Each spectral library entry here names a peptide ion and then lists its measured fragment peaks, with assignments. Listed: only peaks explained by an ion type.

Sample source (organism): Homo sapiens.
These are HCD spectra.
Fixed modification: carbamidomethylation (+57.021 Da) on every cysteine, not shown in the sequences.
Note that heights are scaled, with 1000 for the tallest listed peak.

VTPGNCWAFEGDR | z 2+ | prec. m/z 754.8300
694.316,1000 <y6>
175.119,982 <y1>
1211.490,672 <y10>
880.396,662 <y7>
623.279,590 <y5>
269.125,522 <internal-PGN>
654.775,502 <y11^2>
347.167,496 <y3>
120.081,452 <Imm-F>
155.082,452 <internal-PG>
173.129,430 <a2>
1308.543,413 <y11>
1040.427,364 <y8>
1154.469,304 <y9>
201.123,299 <b2>
127.087,283 <internal-PG-CO>
476.211,270 <y4>
429.155,258 <internal-PGNC>
646.263,160 <y11-NH3^2>
273.122,130 <y2-NH3>
158.092,114 <y1-NH3>
133.043,107 <Imm-C(cam)>
Confidence: almost certain, 99%

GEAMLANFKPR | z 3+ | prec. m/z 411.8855
732.416,1000 <y6>
159.077,819 <a2>
187.072,671 <b2>
661.379,617 <y5>
845.502,577 <y7>
423.254,476 <y7^2>
366.712,393 <y6^2>
203.085,386 <internal-AM>
272.172,378 <y2>
547.337,362 <y4>
175.090,354 <internal-AM-CO>
217.137,285 <internal-ML-CO>
400.266,256 <y3>
488.775,210 <y8^2>
524.292,187 <y9^2>
644.352,164 <y5-NH3>
331.193,153 <y5^2>
316.170,149 <internal-AML>
715.393,149 <y6-NH3>
258.108,131 <b3>
245.132,120 <internal-ML>
175.119,106 <y1>
120.081,93 <Imm-F>
185.129,85 <internal-LA>
157.134,79 <internal-LA-CO>
322.679,67 <y5-NH3^2>
186.088,58 <internal-AN>
299.172,58 <internal-LAN>
255.146,50 <y2-NH3>
274.172,47 <y4^2>
276.170,43 <internal-FK>
Confidence: almost certain, 99%

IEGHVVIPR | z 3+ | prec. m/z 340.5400
484.323,1000 <y4>
583.391,774 <y5>
110.071,463 <Imm-H>
324.129,357 <internal-EGH>
272.171,310 <y2>
360.728,301 <y6^2>
385.255,289 <y3>
306.119,253 <internal-EGH-H2O>
444.755,253 <y8-H2O^2>
195.087,243 <internal-GH>
255.144,221 <y2-NH3>
453.761,176 <y8^2>
175.119,169 <y1>
389.239,116 <y7^2>
437.211,102 <b4>
215.138,93 <a2>
209.139,91 <internal-HV-CO>
237.134,90 <internal-HV>
167.092,87 <internal-GH-CO>
423.199,78 <internal-EGHV>
294.155,78 <internal-GHV>
Confidence: highly likely, 90%